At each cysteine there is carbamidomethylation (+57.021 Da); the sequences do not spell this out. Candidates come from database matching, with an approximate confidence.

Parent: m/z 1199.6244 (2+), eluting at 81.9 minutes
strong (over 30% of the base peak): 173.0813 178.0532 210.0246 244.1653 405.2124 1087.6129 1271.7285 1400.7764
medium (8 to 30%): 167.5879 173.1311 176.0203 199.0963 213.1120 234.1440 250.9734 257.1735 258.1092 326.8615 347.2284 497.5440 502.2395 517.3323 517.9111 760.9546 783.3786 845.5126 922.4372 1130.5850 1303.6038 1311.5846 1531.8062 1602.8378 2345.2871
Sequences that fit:
1. LYQVEYAMEAIGNAGSAIGILSK [high, 90%]
Molecular formula: C107H172N26O34S
Monoisotopic mass: 2397.2250 Da
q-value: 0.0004
From protein: Proteasome subunit alpha type-4-A (PAC1, O81148)
Explained peaks: 234.1440 is y(2), 347.2284 is y(3), 517.3323 is y(5), 845.5126 is y(9), 1087.6129 is y(12), 1271.7285 is y(14), 1400.7764 is y(15), 1531.8062 is y(16), 1602.8378 is y(17), 405.2124 is b(3)

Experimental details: The specimen is from Arabidopsis thaliana. Sample details: strain: Col-0; material: seedlings; time: 2 weeks old. The protease here was trypsin. Instrument: Q Exactive; fragmentation: HCD.